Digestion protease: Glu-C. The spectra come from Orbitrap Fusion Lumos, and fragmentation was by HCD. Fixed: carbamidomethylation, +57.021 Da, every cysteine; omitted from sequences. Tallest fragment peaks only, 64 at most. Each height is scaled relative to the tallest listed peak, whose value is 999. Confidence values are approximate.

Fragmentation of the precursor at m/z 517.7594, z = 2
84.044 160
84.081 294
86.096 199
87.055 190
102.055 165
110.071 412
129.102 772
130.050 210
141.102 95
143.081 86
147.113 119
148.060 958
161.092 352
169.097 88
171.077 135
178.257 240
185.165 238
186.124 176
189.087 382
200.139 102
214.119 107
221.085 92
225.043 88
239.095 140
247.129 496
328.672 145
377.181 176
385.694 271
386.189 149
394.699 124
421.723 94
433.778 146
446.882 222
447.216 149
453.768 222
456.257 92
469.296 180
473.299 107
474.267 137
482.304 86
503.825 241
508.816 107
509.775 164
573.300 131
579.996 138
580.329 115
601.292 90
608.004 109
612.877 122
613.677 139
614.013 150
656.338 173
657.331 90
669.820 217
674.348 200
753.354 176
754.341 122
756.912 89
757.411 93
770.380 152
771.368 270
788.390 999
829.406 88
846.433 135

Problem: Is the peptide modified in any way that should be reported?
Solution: Modifications to report: none.

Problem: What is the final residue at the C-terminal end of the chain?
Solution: Glutamate (E)

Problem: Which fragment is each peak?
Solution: 84.044 (Imm-E-H2O); 84.081 (Imm-K-NH3); 87.055 (Imm-N); 102.055 (Imm-E); 130.050 (y1-H2O); 148.060 (y1); 161.092 (a2); 171.077 (b2-H2O); 186.124 (internal NV-CO); 189.087 (b2); 200.139 (internal AK); 214.119 (internal NV); 247.129 (y2); 328.672 (b7-H2O(2+)); 385.694 (b8-H2O(2+)); 386.189 (b8-NH3(2+)); 394.699 (b8(2+)); 573.300 (b6); 656.338 (b7-H2O); 674.348 (b7); 770.380 (b8-H2O); 771.368 (b8-NH3); 788.390 (b8); 829.406 (y8-NH3); 846.433 (y8)

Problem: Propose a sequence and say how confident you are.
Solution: TSAKNATNVE 0.99

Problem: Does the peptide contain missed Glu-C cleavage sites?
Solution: Zero missed sites.

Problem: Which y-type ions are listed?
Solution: y1, y2 and y8.

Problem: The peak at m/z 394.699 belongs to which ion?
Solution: The m/z 394.699 peak is b8(2+), meaning the first 8 residues (TSAKNATN), charge 2+.